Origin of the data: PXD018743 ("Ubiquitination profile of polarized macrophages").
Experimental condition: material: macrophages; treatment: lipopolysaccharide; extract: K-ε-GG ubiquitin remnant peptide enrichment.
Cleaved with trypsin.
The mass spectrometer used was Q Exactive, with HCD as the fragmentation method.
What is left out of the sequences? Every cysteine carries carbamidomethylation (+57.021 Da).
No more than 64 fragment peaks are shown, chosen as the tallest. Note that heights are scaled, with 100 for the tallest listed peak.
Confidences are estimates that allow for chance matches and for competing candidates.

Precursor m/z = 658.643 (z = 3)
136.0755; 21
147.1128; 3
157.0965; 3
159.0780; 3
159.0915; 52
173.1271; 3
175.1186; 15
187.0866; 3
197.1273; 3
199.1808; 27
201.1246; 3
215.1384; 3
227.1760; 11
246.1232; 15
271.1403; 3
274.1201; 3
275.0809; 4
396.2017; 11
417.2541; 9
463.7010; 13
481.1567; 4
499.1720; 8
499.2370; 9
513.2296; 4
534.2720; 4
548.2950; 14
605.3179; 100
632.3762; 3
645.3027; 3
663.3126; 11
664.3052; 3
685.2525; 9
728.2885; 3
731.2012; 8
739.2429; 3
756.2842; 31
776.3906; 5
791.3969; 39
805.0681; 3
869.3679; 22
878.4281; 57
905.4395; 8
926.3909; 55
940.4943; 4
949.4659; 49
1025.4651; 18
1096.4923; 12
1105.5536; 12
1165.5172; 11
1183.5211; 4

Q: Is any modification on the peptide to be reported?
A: Yes, report a diglycine remnant of ubiquitin on K15.

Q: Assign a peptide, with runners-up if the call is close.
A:
  NCSHWAIGVASWGMK(gg)R [99%]

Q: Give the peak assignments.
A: 605.32: y4; 878.43: y6; 926.39: b8; 159.09: W immonium; 949.47: y7; 791.40: y5; 756.28: b6; 869.37: b7; 1025.47: b9; 175.12: y1; 246.12: int. SW-CO; 548.30: y3; 463.70: b8²⁺; 1096.49: b10; 1105.55: y9; 396.20: y5²⁺; 1165.52: b11-H2O; 417.25: y2; 685.25: b5; 499.17: b4; 275.08: b2; 513.23: b9²⁺; 481.16: b4-H2O; 1183.52: b11; 728.29: a6; 274.12: int. SW; 157.10: int. GV

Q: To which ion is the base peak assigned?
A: What appears at m/z 605.3179 is y4, namely the last 4 residues (GMKR), charge 1+.

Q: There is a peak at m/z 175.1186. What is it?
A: The ion at m/z 175.1186 is y1, corresponding to the last residue (R), charge 1+.